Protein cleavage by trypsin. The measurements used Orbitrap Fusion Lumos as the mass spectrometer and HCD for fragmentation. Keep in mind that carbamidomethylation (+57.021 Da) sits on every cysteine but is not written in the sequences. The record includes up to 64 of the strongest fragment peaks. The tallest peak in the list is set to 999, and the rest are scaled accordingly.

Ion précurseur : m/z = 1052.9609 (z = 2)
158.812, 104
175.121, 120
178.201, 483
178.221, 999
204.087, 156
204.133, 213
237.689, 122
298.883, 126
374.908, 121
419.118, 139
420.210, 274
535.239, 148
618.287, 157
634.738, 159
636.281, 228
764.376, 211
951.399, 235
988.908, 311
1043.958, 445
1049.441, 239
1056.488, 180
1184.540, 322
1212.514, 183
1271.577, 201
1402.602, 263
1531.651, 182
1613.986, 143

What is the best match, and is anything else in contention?
1. KGVCEEMSGAYEKTDTDGK	near certain, 99%

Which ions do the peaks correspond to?
m/z 204.133: y2
m/z 420.210: y4
m/z 535.239: y5
m/z 636.281: y6
m/z 764.376: y7
m/z 1056.488: y9
m/z 1184.540: y11
m/z 1271.577: y12
m/z 1402.602: y13
m/z 1531.651: y14
m/z 988.908: y18²⁺
m/z 1049.441: b10
m/z 1212.514: b11
m/z 951.399: b17²⁺
m/z 1043.958: p-H2O²⁺

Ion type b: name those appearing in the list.
b10, b11 and b17.

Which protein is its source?
Protein AMBP (AMBP, A0A5F8A822), residues 88 to 106; number of other genes with the same peptide: 1.